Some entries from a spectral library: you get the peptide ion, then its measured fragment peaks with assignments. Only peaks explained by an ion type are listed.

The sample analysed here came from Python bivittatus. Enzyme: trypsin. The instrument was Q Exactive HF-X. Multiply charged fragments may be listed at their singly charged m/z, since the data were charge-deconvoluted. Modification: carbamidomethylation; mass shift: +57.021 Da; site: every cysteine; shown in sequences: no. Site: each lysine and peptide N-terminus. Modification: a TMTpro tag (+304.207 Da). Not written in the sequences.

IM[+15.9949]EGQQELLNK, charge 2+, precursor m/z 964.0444
305.21 59 tag ion
390.30 75 a1
418.30 100 b1
451.32 78 y1
501.34 16 b2-CH4SO
548.34 7 y2-NH3
565.33 14 b2
565.36 81 y2
630.38 22 b3-CH4SO
678.45 58 y3
687.40 9 b4-CH4SO
694.38 17 b3
751.40 7 b4
791.53 37 y4
815.46 18 b5-CH4SO
879.46 15 b5
920.57 25 y5
1007.52 12 b6
1031.61 9 y6-NH3
1048.63 19 y6
1072.56 41 b7-CH4SO
1136.56 25 b7
1176.69 6 y7
1185.64 32 b8-CH4SO
1233.71 27 y8
1249.64 23 b8
1298.73 26 b9-CH4SO
1344.74 7 y9-H2O
1362.74 23 b9
1445.79 35 y10-CH4SO
ID confidence: 99%

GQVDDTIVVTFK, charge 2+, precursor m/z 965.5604
120.08 3 Imm-F
305.21 12 tag ion
362.24 7 b1
451.32 36 y1
462.30 3 a2
490.29 15 b2
561.37 4 a3
589.36 9 b3
598.39 21 y2
699.44 35 y3
704.39 19 b4
798.50 24 y4
819.42 26 b5
892.47 1 a6
897.57 20 y5
902.45 4 b6-H2O
920.46 23 b6
1005.55 6 a7
1010.66 5 y6
1015.54 6 b7-H2O
1033.55 31 b7
1111.71 10 y7
1114.61 1 b8-H2O
1132.62 37 b8
1226.73 8 y8
1231.68 26 b9
1314.72 6 b10-H2O
1332.73 7 b10
1341.76 6 y9
1440.82 2 y10
1461.79 3 b11-H2O
1479.80 2 b11
1930.11 100 prec
ID confidence: 99%